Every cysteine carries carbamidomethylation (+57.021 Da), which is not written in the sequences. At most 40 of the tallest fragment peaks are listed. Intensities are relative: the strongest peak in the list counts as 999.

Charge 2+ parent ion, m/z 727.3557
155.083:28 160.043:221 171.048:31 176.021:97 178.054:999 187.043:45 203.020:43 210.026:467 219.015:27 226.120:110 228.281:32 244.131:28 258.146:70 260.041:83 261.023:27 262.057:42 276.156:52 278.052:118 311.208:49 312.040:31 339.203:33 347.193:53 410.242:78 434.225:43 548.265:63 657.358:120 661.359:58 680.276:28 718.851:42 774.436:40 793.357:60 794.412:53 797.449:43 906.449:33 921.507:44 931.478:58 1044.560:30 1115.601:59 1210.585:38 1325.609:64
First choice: KDCEFILNSAEK
Assignment confidence: firm, 99%
Modified residues: only the fixed ones | Error: +3.4 ppm | Bond coverage: 9 of 11 | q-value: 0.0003
Matched peaks: b2-H2O+ at 226.12; b2+ at 244.13; y2-H2O+ at 258.15; y2+ at 276.16; y3+ at 347.19; y4+ at 434.23; y5+ at 548.27; y6+ at 661.36; b5+ at 680.28; precursor-NH3++ at 718.85; y7+ at 774.44; b6+ at 793.36; b7+ at 906.45; y8+ at 921.51; y10+ at 1210.59; y11+ at 1325.61

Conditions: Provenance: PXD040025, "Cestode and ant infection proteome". Biological source: Temnothorax nylanderi. Cleaved with trypsin. Instrument: Q Exactive HF (fragmentation by HCD).